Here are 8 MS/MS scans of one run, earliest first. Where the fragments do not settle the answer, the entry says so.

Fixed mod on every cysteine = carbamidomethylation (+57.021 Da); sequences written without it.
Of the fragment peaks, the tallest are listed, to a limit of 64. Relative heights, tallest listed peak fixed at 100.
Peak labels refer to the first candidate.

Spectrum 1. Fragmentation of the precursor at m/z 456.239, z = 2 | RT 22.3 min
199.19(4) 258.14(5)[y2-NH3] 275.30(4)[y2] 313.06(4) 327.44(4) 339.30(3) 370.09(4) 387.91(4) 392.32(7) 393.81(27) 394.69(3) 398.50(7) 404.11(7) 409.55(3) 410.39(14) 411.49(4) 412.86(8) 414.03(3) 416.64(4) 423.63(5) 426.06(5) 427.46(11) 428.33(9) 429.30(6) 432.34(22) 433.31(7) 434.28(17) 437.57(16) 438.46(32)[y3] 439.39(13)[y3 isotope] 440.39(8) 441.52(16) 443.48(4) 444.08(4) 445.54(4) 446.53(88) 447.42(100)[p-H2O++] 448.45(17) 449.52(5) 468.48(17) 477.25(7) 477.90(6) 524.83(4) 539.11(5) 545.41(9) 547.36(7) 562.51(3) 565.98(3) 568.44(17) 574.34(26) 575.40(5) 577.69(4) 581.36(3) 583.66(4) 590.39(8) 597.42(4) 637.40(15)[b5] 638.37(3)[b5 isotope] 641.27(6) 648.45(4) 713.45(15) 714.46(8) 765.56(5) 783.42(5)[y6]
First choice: KPM[+15.9949]TYQK
Match probability: 35%

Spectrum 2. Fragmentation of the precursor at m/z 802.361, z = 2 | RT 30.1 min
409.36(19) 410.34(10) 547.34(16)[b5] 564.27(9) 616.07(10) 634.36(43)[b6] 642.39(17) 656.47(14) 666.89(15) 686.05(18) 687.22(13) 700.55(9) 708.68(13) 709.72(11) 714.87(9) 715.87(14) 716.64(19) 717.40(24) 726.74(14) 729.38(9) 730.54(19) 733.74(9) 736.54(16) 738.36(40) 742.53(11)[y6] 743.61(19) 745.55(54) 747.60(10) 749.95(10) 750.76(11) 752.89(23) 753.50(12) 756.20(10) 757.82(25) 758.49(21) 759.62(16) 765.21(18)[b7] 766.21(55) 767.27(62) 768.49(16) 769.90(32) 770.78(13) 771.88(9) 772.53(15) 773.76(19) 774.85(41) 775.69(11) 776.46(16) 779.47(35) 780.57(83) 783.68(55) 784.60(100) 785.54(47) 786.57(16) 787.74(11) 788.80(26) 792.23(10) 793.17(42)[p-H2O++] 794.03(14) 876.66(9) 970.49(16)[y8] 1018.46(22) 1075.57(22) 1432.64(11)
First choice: ENSSESMPPQRGER
Match probability: 35%

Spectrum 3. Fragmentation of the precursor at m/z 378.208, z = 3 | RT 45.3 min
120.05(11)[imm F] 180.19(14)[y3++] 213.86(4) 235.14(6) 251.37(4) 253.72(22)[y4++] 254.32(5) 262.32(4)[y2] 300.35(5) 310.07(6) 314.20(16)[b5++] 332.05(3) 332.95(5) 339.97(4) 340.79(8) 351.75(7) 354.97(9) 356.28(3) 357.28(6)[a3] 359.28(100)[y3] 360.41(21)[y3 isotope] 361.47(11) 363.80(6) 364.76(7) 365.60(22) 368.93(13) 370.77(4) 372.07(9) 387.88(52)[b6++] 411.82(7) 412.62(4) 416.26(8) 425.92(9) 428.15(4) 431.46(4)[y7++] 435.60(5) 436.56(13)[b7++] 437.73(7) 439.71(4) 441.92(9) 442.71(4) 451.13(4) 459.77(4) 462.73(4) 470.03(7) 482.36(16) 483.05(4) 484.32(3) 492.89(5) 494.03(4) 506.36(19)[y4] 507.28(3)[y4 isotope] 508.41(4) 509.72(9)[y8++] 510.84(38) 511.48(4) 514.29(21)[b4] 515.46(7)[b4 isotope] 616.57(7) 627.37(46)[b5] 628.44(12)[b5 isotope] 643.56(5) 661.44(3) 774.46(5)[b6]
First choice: DRIEIFPSR
Match probability: 90%
Mods: none; Protein: V-type proton ATPase subunit D (Atp6v1d, P57746)

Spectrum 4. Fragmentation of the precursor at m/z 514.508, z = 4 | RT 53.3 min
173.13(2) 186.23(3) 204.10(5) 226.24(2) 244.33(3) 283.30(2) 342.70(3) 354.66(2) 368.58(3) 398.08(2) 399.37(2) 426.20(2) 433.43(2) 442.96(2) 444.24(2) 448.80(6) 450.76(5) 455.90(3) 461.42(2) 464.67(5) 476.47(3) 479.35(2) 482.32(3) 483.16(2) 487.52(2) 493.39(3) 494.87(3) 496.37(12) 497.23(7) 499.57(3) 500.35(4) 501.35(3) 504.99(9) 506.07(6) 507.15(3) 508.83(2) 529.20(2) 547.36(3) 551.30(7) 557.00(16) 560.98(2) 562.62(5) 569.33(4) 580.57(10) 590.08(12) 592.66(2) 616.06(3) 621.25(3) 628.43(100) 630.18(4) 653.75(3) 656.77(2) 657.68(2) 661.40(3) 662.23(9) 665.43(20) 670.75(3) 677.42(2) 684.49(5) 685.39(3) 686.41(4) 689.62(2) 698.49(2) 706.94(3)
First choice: no reliable match

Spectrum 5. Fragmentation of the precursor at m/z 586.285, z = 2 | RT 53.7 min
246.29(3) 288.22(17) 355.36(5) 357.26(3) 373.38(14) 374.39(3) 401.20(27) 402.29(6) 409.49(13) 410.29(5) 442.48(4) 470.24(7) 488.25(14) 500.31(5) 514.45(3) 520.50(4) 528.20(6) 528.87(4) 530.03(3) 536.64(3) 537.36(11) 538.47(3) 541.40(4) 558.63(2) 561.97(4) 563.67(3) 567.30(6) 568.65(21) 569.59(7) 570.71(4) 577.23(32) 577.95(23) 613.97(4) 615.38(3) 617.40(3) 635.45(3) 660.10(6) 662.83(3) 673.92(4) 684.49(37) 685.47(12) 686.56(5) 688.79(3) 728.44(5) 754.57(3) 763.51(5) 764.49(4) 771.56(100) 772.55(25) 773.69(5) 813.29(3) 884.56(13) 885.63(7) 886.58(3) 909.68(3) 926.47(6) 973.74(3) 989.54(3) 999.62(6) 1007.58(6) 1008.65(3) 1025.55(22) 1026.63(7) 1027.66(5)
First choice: unknown

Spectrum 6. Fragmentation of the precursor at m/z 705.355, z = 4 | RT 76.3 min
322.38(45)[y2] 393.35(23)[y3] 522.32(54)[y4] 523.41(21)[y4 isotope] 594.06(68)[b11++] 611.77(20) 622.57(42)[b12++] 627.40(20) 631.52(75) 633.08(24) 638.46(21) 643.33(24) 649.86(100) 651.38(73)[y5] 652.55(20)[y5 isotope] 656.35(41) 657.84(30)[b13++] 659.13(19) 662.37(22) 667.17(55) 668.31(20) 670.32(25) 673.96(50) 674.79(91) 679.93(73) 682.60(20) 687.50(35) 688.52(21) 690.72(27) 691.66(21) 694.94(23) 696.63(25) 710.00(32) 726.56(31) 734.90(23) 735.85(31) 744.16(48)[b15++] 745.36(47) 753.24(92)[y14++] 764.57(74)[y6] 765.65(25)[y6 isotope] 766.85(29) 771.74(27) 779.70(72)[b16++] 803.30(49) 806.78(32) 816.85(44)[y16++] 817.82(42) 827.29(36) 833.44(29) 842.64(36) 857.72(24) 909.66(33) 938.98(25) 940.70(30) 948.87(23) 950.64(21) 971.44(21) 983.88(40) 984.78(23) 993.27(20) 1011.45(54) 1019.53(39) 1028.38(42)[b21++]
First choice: RLSLESEGANEGATAAPELSALEEAFR
Match probability: 90%
Mods: none; Protein: Tubulin polymerization-promoting protein (Tppp, Q7TQD2)

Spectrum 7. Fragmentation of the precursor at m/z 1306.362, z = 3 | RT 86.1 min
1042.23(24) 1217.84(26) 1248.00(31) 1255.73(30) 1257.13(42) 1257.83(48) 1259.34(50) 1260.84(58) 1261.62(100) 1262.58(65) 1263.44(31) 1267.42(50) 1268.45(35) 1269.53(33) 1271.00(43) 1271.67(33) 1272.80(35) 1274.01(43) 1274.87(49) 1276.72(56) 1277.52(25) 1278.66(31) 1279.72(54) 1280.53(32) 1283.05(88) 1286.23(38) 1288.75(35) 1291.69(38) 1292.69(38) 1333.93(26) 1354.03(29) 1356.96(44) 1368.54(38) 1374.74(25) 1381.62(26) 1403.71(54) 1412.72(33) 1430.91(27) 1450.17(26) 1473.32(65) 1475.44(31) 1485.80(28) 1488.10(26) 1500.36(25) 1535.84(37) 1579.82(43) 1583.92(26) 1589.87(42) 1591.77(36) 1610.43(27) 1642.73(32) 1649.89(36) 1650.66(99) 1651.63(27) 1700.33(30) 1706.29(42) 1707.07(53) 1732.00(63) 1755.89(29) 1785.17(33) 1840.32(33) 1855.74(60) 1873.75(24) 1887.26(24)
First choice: no peptide assigned

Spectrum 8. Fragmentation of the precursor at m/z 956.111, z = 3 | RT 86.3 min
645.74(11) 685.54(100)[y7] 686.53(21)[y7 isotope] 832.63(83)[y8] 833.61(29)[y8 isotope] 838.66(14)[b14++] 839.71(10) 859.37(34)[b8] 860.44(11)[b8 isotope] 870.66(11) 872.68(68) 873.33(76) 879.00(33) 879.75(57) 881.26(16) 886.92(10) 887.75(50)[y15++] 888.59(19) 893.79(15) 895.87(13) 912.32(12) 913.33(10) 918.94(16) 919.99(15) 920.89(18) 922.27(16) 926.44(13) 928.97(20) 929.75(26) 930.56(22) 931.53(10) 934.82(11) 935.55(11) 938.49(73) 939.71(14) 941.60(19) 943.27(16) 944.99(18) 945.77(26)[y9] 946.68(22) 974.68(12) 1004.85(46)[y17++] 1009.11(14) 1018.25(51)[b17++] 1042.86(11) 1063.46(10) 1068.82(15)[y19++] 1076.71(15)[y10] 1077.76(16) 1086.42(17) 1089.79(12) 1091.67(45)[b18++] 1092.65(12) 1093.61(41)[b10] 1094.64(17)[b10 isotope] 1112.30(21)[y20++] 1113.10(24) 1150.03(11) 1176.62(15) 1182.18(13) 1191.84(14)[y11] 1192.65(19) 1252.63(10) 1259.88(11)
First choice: IEQLCSGAAYCQFM[+15.9949]DMLFPGSIALK
Match probability: 85%
Mods: oxidation on M14; Protein: Microtubule-associated protein RP/EB family member 1 (Mapre1, Q61166)

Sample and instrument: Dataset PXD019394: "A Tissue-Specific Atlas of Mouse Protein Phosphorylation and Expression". Species: Mus musculus. Sample details: run type: fraction series; material: brain; extract: whole proteome, in-gel tryptic digest; fraction: 10. The enzyme used for digestion was trypsin. The spectra come from LTQ Orbitrap, and fragmentation was by CID. Fragment m/z values are accurate only to about 0.5.